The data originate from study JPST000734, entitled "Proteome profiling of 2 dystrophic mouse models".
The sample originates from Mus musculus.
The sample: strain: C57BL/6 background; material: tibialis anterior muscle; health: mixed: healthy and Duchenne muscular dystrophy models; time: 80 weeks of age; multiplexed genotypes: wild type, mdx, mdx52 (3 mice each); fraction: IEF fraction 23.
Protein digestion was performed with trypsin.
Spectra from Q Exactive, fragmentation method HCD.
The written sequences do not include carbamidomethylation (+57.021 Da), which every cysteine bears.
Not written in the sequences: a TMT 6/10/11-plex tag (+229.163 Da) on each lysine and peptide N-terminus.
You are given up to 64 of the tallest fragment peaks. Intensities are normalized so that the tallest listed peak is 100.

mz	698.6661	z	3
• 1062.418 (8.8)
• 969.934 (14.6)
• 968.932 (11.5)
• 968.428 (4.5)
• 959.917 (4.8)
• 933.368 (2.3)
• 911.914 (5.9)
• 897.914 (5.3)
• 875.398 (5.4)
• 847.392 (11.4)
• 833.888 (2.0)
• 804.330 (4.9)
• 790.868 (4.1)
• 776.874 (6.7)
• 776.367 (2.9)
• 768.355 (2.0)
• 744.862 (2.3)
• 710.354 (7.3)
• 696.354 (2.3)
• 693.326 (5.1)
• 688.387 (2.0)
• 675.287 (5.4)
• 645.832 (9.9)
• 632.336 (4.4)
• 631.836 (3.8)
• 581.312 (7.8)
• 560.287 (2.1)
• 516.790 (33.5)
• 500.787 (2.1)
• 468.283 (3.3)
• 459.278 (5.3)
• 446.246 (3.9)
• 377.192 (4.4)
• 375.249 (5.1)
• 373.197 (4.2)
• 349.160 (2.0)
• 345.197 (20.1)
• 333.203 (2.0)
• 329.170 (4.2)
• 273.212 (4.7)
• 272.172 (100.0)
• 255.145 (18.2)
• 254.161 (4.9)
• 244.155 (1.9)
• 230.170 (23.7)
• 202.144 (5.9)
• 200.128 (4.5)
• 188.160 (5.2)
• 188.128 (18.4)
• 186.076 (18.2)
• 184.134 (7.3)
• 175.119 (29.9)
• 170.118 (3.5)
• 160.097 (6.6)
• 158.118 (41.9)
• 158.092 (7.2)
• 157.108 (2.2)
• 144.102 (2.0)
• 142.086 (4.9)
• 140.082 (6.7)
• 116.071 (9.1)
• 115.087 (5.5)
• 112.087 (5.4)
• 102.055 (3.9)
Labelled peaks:
- y1+ +R, 175.119
- y2+ +P, 272.172
- y5+ +CNE, 675.287
- y6+ +E, 804.330
- y7+ +E, 933.368
- y8+ +E, 1062.418
- y12++, 875.398
- b1+ +D, 345.197
- b2+ +T, 446.246
- b3+ +N, 560.287
- b4++ +K, 459.278
- b5++ +D, 516.790
- b6++ +E, 581.312
- b7++ +E, 645.832
- b8++ +E, 710.354
- b10++ +CN, 847.392
- b11++ +E, 911.914
- y1-H2O+, 157.108
- y1-NH3+, 158.092
- y2-H2O+, 254.161
- y2-NH3+, 255.145
- internal-TNKD, 688.387
- imm(E), 102.055
- imm(R-NH3), 112.087
- cleaved tag, 230.170
Hits:
#1 DTNKDEEECNEPR, confident, 99%
Mass error: +1.3 ppm | Source protein: E3 ubiquitin-protein ligase HECTD1 (Hectd1, Q69ZR2) | Neutral mass: 2092.976 Da | Order taken from the database: C9-N10